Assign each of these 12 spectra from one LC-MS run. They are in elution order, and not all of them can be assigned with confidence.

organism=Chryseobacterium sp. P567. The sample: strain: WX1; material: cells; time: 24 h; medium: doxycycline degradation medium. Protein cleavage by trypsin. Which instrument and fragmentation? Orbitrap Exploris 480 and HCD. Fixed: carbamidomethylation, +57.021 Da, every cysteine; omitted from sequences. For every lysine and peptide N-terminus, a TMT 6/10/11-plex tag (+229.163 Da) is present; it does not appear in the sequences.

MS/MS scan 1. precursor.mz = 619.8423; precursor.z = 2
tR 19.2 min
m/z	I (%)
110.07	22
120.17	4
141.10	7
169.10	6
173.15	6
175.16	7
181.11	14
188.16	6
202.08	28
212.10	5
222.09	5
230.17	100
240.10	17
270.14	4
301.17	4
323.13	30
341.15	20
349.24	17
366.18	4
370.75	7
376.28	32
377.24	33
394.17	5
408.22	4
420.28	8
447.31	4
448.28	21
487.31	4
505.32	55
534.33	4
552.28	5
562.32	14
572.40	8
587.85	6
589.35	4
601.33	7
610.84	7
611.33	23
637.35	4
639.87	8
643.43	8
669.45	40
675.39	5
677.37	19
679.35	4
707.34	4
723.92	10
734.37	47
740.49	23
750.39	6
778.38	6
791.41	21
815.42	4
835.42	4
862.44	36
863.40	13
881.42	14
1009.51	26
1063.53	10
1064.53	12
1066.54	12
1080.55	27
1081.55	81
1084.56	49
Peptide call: FANGDEK - 60%; something else - 40%
Ions assigned:
376.28  y1
505.32  y2
677.37  y4
791.41  y5
862.44  y6
377.24  b1
448.28  b2
562.32  b3
734.37  b5
863.40  b6
487.31  y2-H2O
601.33  b4-H2O
349.24  a1
420.28  a2
534.33  a3
835.42  a6
610.84  parent-H2O++
611.33  parent-NH3++
230.17  cleaved tag

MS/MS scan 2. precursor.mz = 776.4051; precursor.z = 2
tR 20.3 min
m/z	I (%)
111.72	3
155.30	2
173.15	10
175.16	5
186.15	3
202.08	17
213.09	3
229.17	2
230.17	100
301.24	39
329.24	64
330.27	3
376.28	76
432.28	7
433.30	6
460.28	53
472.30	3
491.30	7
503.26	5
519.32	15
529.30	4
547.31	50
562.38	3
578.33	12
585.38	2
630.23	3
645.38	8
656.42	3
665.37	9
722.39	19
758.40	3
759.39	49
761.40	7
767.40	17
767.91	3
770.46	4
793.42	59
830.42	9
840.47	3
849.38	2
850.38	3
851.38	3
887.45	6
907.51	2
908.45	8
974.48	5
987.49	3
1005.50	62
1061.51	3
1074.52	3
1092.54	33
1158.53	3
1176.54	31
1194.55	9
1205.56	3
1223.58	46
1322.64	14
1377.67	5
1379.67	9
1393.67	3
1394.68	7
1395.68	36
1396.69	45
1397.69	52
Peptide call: VMSPDAGSSDK - 99%
Formula: C59[13C]8H112N14[15N]2O23S
Order not shown by the fragments: none
Ions assigned:
376.28  y1
491.30  y2
578.33  y3
665.37  y4
722.39  y5
793.42  y6
908.45  y7
1005.50  y8
503.26  y8++
1092.54  y9
1223.58  y10
329.24  b1
460.28  b2
547.31  b3
759.39  b5
830.42  b6
887.45  b7
974.48  b8
1061.51  b9
1176.54  b10
987.49  y8-H2O
1074.52  y9-H2O
1205.56  y10-H2O
529.30  b3-H2O
1158.53  b10-H2O
301.24  a1
432.28  a2
519.32  a3
767.40  parent-H2O++
213.09  int(PD)
230.17  cleaved tag

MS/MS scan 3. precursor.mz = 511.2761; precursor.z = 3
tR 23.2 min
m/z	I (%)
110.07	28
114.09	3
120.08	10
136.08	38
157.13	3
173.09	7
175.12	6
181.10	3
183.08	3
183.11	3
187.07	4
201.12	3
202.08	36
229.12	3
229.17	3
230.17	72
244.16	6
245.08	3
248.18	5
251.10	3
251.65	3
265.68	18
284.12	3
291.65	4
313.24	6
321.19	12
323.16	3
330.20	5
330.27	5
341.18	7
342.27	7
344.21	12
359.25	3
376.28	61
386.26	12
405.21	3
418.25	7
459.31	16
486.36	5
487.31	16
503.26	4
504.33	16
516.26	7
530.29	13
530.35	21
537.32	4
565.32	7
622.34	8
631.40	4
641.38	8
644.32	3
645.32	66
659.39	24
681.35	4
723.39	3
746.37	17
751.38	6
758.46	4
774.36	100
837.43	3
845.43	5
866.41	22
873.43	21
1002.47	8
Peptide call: no peptide assigned

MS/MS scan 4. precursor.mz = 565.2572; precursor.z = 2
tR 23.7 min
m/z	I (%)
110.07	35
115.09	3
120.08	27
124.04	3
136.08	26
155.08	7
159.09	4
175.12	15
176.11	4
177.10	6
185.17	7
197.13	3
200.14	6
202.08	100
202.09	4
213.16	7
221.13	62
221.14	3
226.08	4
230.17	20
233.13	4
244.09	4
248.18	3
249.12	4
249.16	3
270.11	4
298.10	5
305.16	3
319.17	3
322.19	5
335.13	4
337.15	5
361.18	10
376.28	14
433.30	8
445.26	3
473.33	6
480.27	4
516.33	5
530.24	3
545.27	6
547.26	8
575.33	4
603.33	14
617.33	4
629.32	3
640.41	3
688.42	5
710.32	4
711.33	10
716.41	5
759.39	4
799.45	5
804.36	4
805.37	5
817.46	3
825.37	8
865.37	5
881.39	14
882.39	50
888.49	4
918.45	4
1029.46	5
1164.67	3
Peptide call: no reliable match

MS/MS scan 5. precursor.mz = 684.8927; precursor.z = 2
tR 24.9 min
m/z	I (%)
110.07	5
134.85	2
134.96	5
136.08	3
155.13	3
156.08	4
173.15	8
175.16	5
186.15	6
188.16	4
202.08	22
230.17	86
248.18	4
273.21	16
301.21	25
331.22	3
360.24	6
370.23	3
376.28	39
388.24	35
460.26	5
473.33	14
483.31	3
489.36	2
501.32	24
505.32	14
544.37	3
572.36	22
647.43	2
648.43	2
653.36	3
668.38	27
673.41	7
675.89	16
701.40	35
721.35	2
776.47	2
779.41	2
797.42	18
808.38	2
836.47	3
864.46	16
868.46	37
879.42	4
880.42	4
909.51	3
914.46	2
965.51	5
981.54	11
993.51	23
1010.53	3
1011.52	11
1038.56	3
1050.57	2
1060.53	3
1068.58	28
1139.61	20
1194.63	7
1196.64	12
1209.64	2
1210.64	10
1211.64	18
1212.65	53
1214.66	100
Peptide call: ASLEAYEK - 25%; ALSAEYEK - 25%; something else - 50%
Ions assigned for the first candidate:
376.28  y1
505.32  y2
668.38  y3
868.46  y5
981.54  y6
1068.58  y7
301.21  b1
388.24  b2
501.32  b3
701.40  b5
864.46  b6
993.51  b7
1050.57  y7-H2O
370.23  b2-H2O
483.31  b3-H2O
273.21  a1
360.24  a2
473.33  a3
673.41  a5
836.47  a6
965.51  a7
675.89  parent-H2O++
136.08  Imm-Y
230.17  cleaved tag

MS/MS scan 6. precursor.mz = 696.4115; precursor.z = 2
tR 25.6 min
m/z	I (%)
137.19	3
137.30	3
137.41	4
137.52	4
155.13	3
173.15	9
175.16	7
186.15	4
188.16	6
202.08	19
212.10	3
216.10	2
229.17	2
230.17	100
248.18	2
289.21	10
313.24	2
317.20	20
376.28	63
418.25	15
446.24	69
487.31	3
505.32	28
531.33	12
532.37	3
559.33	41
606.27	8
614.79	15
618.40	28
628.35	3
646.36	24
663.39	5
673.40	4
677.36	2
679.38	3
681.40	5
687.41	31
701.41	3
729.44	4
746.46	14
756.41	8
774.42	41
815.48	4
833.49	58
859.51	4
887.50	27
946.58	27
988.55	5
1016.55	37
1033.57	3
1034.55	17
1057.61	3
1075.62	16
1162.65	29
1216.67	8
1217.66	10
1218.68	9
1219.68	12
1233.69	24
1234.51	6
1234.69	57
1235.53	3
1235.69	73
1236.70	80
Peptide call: SEISQLEK - 99%
Formula: C55[13C]8H108N12[15N]2O20
Order not shown by the fragments: none
Ions assigned:
376.28  y1
505.32  y2
618.40  y3
746.46  y4
833.49  y5
946.58  y6
1075.62  y7
317.20  b1
446.24  b2
559.33  b3
646.36  b4
774.42  b5
887.50  b6
1016.55  b7
487.31  y2-H2O
729.44  y4-NH3
815.48  y5-H2O
1057.61  y7-H2O
628.35  b4-H2O
756.41  b5-H2O
289.21  a1
418.25  a2
531.33  a3
859.51  a6
988.55  a7
687.41  parent-H2O++
216.10  int(SQ)
230.17  cleaved tag

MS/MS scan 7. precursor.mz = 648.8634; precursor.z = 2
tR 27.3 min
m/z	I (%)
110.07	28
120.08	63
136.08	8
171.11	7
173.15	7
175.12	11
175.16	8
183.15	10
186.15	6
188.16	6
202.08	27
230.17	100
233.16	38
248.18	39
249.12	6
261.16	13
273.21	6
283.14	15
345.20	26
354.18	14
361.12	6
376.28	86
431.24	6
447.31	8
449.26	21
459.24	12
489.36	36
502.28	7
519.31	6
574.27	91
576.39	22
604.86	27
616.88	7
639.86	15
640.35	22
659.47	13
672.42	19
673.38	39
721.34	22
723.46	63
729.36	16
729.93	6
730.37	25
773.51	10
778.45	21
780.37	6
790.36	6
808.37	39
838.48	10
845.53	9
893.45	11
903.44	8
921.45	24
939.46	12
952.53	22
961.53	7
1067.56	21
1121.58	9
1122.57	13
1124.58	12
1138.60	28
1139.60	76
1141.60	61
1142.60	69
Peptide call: DNDFSIK - 95%
Formula: C52[13C]8H95N11[15N]2O18
Order not shown by the fragments: none
Ions assigned:
376.28  y1
489.36  y2
576.39  y3
723.46  y4
838.48  y5
952.53  y6
345.20  b1
459.24  b2
574.27  b3
721.34  b4
808.37  b5
921.45  b6
790.36  b5-H2O
903.44  b6-H2O
431.24  a2
780.37  a5
893.45  a6
639.86  parent-H2O++
640.35  parent-NH3++
120.08  Imm-F
230.17  cleaved tag

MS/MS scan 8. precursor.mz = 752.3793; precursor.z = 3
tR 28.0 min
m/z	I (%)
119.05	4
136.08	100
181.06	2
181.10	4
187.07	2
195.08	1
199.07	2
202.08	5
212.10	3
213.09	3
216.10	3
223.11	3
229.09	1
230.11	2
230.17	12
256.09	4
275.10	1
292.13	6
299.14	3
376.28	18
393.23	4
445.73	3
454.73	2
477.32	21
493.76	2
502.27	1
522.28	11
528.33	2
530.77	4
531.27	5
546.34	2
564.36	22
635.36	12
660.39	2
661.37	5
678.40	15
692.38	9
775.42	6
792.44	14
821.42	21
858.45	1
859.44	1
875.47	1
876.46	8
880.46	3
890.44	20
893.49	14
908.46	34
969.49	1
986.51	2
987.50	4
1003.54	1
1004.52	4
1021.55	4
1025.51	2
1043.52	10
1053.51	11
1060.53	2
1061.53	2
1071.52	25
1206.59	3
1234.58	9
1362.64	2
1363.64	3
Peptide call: YELGESYYQTNNSTK - 99%
Formula: C94[13C]8H153N21[15N]2O34
Order not shown by the fragments: none
Ions assigned:
376.28  y1
477.32  y2
564.36  y3
678.40  y4
792.44  y5
893.49  y6
1021.55  y7
393.23  b1
522.28  b2
635.36  b3
692.38  b4
821.42  b5
908.46  b6
1071.52  b7
1234.58  b8
1362.64  b9
546.34  y3-H2O
660.39  y4-H2O
661.37  y4-NH3
775.42  y5-NH3
875.47  y6-H2O
876.46  y6-NH3
1003.54  y7-H2O
1004.52  y7-NH3
502.27  y7-H2O++
890.44  b6-H2O
1053.51  b7-H2O
880.46  a6
1043.52  a7
1206.59  a8
187.07  int(GE)
212.10  int(QT-H2O)
216.10  int(TN)
229.09  int(NN)
230.11  int(QT)
292.13  int(YQ)
136.08  Imm-Y
230.17  cleaved tag
1363.64  b9 M+1

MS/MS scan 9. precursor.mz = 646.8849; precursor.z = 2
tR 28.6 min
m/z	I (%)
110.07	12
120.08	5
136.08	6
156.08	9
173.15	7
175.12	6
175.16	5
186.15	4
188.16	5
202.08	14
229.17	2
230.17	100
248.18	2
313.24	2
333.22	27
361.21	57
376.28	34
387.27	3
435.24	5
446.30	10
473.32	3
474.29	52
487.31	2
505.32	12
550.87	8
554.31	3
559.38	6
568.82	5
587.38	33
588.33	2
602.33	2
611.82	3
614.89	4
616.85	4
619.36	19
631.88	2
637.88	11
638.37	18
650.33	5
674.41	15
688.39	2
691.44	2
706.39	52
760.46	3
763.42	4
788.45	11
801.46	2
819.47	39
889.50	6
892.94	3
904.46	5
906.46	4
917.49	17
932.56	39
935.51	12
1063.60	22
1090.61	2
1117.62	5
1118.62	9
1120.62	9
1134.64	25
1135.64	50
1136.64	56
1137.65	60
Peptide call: MLLSNEK - 95%
Formula: C51[13C]8H103N11[15N]2O16S
Order not shown by the fragments: none
Ions assigned:
376.28  y1
505.32  y2
619.36  y3
706.39  y4
819.47  y5
932.56  y6
361.21  b1
474.29  b2
587.38  b3
674.41  b4
788.45  b5
917.49  b6
487.31  y2-H2O
602.33  y3-NH3
688.39  y4-H2O
801.46  y5-H2O
333.22  a1
446.30  a2
559.38  a3
760.46  a5
889.50  a6
637.88  parent-H2O++
638.37  parent-NH3++
230.17  cleaved tag

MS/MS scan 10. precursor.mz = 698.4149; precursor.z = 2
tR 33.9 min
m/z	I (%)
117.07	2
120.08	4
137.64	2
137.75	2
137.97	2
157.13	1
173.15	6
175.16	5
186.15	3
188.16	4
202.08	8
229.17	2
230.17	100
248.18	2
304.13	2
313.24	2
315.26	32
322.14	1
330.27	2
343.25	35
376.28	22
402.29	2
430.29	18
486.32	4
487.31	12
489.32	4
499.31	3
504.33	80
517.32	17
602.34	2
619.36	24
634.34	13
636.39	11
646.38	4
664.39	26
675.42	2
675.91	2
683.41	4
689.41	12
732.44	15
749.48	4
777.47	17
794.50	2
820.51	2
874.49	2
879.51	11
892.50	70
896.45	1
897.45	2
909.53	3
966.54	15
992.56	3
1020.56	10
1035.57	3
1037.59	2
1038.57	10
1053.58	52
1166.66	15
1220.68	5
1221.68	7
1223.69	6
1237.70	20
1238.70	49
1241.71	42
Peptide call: ISSFIDQK - 99%
Formula: C58[13C]8H108N12[15N]2O18
Order not shown by the fragments: none
Ions assigned:
376.28  y1
504.33  y2
619.36  y3
732.44  y4
879.51  y5
966.54  y6
1053.58  y7
343.25  b1
430.29  b2
517.32  b3
664.39  b4
777.47  b5
892.50  b6
1020.56  b7
486.32  y2-H2O
487.31  y2-NH3
602.34  y3-NH3
1035.57  y7-H2O
499.31  b3-H2O
646.38  b4-H2O
874.49  b6-H2O
315.26  a1
402.29  a2
489.32  a3
636.39  a4
749.48  a5
992.56  a7
689.41  parent-H2O++
304.13  int(SSF-H2O)
322.14  int(SSF)
120.08  Imm-F
230.17  cleaved tag

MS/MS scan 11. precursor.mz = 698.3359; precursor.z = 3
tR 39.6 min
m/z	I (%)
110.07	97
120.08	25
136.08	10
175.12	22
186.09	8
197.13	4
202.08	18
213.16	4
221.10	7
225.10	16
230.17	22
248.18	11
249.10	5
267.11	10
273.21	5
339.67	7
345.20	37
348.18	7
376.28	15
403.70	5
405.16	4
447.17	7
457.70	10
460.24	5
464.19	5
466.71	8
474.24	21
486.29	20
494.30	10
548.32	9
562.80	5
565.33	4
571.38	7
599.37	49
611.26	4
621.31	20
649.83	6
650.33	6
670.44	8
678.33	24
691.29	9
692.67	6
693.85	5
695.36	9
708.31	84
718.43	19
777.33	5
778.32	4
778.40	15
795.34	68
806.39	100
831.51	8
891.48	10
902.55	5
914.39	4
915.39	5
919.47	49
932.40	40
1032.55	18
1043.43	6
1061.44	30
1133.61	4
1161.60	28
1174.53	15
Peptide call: not identified

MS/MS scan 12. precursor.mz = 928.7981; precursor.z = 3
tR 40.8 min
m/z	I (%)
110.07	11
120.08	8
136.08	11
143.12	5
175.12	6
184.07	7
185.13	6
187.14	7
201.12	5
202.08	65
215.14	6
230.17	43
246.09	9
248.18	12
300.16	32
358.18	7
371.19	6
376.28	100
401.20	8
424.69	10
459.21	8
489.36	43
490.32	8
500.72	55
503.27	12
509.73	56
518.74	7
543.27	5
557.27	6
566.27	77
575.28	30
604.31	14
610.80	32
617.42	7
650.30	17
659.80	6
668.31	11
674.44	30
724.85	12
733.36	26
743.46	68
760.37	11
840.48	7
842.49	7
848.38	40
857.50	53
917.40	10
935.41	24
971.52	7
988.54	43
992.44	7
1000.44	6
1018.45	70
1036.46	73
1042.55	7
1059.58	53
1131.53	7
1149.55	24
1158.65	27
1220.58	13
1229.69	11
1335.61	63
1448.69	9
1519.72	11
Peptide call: SGETEDSTIADLAVAM(ox)NCGQIK - 99%
Formula: C109[13C]8H196N28[15N]2O43S2
Order not shown by the fragments: S1-E3, V14-C18
Ions assigned:
376.28  y1
489.36  y2
617.42  y3
674.44  y4
503.27  b3
604.31  b4
733.36  b5
848.38  b6
935.41  b7
1036.46  b8
1149.55  b9
1220.58  b10
1335.61  b11
1448.69  b12
1519.72  b13
917.40  b7-H2O
1018.45  b8-H2O
1131.53  b9-H2O
185.13  int(IA)
187.14  int(TI-CO)
215.14  int(TI)
300.16  int(IAD)
371.19  int(ADLA)
401.20  int(TIAD)
230.17  cleaved tag